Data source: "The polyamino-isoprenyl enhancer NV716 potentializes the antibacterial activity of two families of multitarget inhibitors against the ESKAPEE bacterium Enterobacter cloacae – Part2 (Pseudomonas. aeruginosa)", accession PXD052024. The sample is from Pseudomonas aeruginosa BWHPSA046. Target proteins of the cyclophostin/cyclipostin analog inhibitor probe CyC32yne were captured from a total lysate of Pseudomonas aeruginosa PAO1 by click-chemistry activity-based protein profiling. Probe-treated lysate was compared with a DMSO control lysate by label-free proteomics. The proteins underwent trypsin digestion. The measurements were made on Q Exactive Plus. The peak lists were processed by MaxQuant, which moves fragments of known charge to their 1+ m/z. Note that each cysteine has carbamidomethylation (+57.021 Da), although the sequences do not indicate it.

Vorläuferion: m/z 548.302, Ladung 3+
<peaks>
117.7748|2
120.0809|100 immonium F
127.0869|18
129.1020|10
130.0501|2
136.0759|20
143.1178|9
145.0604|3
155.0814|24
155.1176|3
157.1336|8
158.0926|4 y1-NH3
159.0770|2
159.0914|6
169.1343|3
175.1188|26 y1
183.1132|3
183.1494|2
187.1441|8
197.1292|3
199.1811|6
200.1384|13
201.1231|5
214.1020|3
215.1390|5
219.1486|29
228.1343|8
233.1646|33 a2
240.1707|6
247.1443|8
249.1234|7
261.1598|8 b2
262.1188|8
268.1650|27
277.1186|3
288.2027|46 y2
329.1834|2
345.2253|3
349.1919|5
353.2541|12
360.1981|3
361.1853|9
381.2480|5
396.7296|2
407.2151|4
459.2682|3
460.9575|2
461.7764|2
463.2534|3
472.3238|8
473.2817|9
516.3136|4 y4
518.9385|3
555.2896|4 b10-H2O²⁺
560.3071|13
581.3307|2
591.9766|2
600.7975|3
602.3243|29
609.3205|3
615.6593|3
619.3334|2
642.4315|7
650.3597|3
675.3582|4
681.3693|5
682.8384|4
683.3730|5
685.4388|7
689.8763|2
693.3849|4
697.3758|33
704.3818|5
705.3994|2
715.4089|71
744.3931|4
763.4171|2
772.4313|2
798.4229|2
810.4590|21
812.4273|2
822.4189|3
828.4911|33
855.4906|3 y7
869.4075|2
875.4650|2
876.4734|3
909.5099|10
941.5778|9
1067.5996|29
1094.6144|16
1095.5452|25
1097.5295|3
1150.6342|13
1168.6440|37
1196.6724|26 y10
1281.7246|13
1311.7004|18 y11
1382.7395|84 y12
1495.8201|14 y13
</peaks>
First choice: FLADGQRPLELDLR [secure]
PTMs: none; Chemical formula: C73H119N21O22; Share of listed intensity explained: 32%; Bond coverage: 8 of 13; Taxon: Pseudomonas aeruginosa